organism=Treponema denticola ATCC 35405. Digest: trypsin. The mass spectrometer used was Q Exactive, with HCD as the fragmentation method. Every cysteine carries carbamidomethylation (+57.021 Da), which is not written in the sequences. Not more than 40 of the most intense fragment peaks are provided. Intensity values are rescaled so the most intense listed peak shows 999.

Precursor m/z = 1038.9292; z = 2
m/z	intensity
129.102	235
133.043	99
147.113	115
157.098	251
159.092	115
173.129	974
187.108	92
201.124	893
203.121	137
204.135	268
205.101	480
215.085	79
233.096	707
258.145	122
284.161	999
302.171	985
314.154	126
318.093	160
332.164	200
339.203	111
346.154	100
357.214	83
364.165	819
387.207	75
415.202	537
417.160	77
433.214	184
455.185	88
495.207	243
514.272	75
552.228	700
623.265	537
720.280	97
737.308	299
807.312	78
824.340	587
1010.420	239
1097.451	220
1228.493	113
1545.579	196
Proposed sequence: TVTMVSDDMSWSNAGMCGK 99%
Modifications: only the fixed ones
Calculated monoisotopic mass: 2075.8421 Da
Precursor mass error: +0.9 ppm
Intensity explained: 93%
Bonds covered: 15 of 18
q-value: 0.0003
From protein: TldD/PmbA family protein (TDE_1293, Q73N62)
Peak identities:
129.102	y1-H2O
133.043	immonium C(cam)
147.113	y1
159.092	immonium W
173.129	a2
187.108	y2-NH3
201.124	b2
204.135	y2
205.101	internal TM-CO
215.085	internal TM-H2O
233.096	internal TM
284.161	b3-H2O
302.171	b3
314.154	internal VTM-H2O
318.093	internal SDD
332.164	internal VTM
346.154	y3-H2O
364.165	y3
415.202	b4-H2O
417.160	internal VSDD
433.214	b4
495.207	y4
514.272	b5-H2O
552.228	y5
623.265	y6
720.280	y7-NH3
737.308	y7
807.312	y8-NH3
824.340	y8
1010.420	y9
1097.451	y10
1228.493	y11
1545.579	y14